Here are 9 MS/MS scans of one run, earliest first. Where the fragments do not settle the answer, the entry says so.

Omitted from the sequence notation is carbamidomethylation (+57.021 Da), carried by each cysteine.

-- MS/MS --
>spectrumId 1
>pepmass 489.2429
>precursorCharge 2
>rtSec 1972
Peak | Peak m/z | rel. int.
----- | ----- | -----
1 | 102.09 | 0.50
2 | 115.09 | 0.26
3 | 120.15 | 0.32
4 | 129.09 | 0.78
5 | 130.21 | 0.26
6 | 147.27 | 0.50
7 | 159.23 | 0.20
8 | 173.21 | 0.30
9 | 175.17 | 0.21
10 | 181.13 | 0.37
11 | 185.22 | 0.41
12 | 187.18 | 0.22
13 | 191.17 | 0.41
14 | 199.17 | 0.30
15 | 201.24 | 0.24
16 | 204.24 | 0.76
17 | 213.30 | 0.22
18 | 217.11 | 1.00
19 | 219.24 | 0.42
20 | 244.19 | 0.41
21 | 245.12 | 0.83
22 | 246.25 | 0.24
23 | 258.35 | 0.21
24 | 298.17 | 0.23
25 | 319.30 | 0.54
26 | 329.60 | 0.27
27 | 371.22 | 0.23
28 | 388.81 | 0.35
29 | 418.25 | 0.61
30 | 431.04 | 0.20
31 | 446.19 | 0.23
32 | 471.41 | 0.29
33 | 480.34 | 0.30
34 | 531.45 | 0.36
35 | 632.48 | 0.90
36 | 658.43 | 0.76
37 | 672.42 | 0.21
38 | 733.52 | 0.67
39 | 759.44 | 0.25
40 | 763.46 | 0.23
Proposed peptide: DETTIVDGK (high)
Elemental formula: C40H68N10O18; Cleavages seen: 7 of 8
Explained peaks: 147.27 y1 | 204.24 y2 | 319.30 y3 | 418.25 y4 | 531.45 y5 | 632.48 y6 | 733.52 y7 | 245.12 b2 | 187.18 y2-NH3 | 217.11 a2 | 480.34 precursor-H2O 2+

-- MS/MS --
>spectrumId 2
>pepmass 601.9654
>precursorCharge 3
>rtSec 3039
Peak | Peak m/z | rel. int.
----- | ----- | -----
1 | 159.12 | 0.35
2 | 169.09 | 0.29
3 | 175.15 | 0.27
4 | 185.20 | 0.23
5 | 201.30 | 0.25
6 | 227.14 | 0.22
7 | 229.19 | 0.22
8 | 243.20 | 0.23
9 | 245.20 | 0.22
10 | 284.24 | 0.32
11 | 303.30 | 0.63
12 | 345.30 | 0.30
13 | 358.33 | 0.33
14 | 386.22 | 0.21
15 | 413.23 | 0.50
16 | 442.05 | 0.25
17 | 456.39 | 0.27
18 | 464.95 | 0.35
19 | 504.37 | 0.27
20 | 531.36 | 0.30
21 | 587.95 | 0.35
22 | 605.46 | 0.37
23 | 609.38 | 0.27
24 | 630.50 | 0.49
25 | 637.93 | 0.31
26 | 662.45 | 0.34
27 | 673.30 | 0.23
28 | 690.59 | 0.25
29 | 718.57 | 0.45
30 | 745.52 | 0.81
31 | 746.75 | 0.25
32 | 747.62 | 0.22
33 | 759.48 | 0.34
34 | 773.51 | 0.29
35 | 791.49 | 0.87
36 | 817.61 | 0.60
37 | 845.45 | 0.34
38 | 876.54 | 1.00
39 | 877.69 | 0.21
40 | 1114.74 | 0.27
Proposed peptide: RYEQLTHMDVVEQR (high)
Elemental formula: C76H122N24O25S; Cleavages seen: 8 of 13
Explained peaks: 175.15 y1 | 303.30 y2 | 531.36 y4 | 630.50 y5 | 745.52 y6 | 876.54 y7 | 1114.74 y9 | 690.59 b5 | 791.49 b6 | 464.95 b7 2+ | 587.95 b9 2+ | 773.51 b6-H2O | 877.69 y7 13C

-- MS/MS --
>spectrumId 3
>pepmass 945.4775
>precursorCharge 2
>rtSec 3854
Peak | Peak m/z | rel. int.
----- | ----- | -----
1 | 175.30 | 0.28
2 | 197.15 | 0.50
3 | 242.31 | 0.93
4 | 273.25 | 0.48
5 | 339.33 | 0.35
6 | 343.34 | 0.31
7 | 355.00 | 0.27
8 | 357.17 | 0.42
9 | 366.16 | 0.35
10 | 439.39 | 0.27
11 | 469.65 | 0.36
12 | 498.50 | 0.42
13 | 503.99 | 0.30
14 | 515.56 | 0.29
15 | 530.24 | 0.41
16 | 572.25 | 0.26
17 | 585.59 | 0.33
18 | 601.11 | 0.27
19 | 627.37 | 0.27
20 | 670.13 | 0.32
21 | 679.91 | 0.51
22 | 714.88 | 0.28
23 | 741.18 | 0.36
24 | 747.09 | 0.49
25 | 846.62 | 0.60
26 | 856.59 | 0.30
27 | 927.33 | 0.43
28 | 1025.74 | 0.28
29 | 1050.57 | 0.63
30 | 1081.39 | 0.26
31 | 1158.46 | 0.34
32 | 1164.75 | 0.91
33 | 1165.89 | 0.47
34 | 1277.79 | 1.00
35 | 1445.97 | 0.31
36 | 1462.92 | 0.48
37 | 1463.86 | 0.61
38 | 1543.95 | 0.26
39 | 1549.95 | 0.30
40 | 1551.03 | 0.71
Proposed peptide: AAVVSGQLNGFNSDQNLR (high)
Elemental formula: C79H128N26O28; Cleavages seen: 9 of 17
Explained peaks: 175.30 y1 | 530.24 y4 | 846.62 y7 | 1050.57 y9 | 1164.75 y10 | 1277.79 y11 | 1462.92 y13 | 1549.95 y14 | 242.31 b3 | 627.37 y5-H2O | 1165.89 y10 13C

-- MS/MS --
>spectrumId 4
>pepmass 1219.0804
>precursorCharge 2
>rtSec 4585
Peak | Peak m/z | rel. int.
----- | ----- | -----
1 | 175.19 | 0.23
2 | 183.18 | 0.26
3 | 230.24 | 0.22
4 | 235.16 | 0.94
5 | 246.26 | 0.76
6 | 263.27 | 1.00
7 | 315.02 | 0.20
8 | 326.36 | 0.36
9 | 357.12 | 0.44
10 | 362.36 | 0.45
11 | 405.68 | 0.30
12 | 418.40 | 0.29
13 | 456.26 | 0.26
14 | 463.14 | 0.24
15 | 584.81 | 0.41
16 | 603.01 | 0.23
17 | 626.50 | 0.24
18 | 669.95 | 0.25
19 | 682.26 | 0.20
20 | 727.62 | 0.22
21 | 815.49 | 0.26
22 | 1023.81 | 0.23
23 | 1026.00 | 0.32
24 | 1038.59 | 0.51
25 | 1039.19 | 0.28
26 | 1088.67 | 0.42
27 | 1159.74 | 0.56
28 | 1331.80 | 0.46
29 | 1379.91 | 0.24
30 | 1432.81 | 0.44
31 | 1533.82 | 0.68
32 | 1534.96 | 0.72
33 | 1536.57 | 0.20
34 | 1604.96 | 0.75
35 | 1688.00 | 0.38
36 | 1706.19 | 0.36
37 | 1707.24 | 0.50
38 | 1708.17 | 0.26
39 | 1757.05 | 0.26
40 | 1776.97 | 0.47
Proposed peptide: VYVPTTATATTGDFSGSVTYGDAR (high)
Elemental formula: C106H161N27O39; Cleavages seen: 11 of 23
Explained peaks: 175.19 y1 | 246.26 y2 | 418.40 y4 | 1159.74 y11 | 1331.80 y13 | 1432.81 y14 | 1533.82 y15 | 1604.96 y16 | 1776.97 y18 | 1038.59 y21 2+ | 263.27 b2 | 362.36 b3 | 815.49 b8-H2O | 235.16 a2 | 1534.96 y15 13C

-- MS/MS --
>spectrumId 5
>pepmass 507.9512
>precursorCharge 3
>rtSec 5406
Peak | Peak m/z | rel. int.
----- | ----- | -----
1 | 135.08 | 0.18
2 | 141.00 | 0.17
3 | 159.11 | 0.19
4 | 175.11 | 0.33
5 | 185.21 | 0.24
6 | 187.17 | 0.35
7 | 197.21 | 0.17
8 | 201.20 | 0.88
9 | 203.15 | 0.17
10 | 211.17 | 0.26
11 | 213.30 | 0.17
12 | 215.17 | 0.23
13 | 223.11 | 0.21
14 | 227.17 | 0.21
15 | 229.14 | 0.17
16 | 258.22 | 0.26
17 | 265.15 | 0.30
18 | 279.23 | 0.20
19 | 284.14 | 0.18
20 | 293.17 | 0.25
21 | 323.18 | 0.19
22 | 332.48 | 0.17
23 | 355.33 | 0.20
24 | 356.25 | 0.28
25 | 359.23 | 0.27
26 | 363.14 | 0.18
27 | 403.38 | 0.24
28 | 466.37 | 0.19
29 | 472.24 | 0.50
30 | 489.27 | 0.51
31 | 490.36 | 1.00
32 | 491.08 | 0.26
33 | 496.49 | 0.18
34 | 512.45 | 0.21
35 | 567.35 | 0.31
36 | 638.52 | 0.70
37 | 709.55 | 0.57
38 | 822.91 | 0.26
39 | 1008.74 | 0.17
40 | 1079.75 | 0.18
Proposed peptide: VETLADALAAAHALR (high)
Elemental formula: C66H112N20O21; Cleavages seen: 8 of 14
Explained peaks: 175.11 y1 | 359.23 y3 | 567.35 y5 | 638.52 y6 | 709.55 y7 | 355.33 y7 2+ | 1008.74 y10 | 1079.75 y11 | 229.14 b2 | 211.17 b2-H2O | 201.20 a2

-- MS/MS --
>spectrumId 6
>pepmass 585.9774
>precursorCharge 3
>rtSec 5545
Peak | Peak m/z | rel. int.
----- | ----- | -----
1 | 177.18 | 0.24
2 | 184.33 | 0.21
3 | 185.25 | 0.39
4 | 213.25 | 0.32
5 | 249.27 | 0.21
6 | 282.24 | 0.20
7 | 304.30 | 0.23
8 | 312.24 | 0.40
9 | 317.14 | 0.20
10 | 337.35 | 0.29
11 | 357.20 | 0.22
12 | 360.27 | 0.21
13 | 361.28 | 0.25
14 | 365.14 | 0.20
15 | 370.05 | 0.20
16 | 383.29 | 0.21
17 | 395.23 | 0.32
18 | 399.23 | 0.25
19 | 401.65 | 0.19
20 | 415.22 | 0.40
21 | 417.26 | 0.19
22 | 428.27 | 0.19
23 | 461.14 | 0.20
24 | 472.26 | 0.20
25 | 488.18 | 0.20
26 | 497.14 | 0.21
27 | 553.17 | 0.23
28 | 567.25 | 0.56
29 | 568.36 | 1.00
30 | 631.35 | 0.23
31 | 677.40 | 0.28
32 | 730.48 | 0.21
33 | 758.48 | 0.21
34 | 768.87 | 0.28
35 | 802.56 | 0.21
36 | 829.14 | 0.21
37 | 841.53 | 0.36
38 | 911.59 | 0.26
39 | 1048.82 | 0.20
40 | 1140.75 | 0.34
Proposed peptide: VGFVNVDALFAAHPGNK (high)
Elemental formula: C81H122N22O22; Cleavages seen: 7 of 16
Explained peaks: 415.22 y4 | 312.24 y6 2+ | 841.53 y8 | 1140.75 y11 | 829.14 y16 2+ | 553.17 y16 3+ | 304.30 b3 | 802.56 b8 | 401.65 b8 2+ | 567.25 b11 2+ | 677.40 y13 2+ or y7-NH3

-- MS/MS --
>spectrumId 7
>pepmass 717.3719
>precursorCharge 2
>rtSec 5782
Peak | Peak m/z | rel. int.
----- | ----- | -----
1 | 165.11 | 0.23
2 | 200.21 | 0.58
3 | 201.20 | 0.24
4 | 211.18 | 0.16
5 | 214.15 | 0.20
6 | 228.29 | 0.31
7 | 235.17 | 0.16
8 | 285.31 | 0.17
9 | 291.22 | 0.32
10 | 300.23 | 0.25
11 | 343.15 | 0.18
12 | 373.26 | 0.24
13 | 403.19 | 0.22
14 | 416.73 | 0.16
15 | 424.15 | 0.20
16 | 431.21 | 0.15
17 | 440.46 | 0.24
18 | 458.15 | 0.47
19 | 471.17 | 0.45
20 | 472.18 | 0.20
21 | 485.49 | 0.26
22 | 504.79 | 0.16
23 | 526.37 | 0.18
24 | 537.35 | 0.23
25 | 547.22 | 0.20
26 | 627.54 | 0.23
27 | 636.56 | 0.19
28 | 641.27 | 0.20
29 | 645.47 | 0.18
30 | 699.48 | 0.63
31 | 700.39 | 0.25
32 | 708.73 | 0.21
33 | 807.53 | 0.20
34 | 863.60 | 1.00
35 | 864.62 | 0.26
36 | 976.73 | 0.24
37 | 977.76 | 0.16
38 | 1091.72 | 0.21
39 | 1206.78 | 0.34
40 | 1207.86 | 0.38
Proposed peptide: NLDDLGGLVFSQR (high)
Elemental formula: C62H100N18O21; Cleavages seen: 6 of 12
Explained peaks: 537.35 y4 | 636.56 y5 | 863.60 y8 | 976.73 y9 | 1091.72 y10 | 1206.78 y11 | 228.29 b2 | 343.15 b3 | 458.15 b4 | 285.31 y2-H2O | 373.26 y3-NH3 | 211.18 b2-NH3 | 200.21 a2 | 708.73 precursor-H2O 2+ | 864.62 y8 13C | 977.76 y9 13C

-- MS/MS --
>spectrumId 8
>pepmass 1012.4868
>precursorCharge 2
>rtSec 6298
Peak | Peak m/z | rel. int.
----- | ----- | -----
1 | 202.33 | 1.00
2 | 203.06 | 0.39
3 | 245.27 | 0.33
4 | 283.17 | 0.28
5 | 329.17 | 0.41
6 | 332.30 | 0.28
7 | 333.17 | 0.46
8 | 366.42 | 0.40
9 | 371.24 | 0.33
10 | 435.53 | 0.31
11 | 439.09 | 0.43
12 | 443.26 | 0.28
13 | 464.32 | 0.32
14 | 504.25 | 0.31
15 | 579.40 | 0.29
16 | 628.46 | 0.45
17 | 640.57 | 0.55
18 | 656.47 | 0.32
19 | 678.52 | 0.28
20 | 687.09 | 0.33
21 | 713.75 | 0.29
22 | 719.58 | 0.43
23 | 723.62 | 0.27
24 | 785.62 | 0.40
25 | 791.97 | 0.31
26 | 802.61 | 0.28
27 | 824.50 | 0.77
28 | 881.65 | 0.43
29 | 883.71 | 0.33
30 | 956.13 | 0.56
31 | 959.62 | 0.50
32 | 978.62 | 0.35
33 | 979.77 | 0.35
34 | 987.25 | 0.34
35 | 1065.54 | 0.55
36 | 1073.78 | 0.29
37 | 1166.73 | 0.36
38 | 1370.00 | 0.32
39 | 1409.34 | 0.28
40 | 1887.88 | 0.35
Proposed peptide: MTDSELM(ox)QLSEQVGQALK (low)
Explained peaks: 959.62 y9 | 824.50 b7 | 1065.54 b9 | 1409.34 b12

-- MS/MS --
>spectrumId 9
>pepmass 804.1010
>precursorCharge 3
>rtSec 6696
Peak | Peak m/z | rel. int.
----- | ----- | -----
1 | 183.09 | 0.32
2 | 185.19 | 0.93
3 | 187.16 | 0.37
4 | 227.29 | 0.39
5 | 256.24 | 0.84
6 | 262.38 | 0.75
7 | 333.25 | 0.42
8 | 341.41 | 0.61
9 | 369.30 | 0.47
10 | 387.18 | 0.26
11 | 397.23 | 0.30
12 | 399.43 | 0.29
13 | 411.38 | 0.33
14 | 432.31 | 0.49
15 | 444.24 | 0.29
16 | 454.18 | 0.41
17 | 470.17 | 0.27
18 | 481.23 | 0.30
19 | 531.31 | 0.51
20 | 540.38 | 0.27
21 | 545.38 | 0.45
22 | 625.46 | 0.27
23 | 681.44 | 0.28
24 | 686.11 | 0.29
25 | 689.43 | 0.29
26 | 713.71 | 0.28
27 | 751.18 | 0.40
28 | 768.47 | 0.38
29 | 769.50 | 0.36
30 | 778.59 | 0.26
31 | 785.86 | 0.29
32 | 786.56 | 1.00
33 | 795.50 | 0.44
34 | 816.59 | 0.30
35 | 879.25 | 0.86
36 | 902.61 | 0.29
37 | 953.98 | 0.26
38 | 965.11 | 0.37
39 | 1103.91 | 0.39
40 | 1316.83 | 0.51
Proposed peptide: LAALLGDPETLSDVLAYHVVGEK (high)
Elemental formula: C109H176N26O35; Cleavages seen: 10 of 22
Explained peaks: 333.25 y3 | 432.31 y4 | 531.31 y5 | 902.61 y8 | 1316.83 y12 | 879.25 y16 2+ | 965.11 y18 2+ | 681.44 y19 3+ | 185.19 b2 | 256.24 b3 | 369.30 b4 | 689.43 b14-H2O 2+

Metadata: Digested with trypsin. Fragmentation used: HCD. Low-resolution MS/MS; allow 0.5 m/z on fragment masses.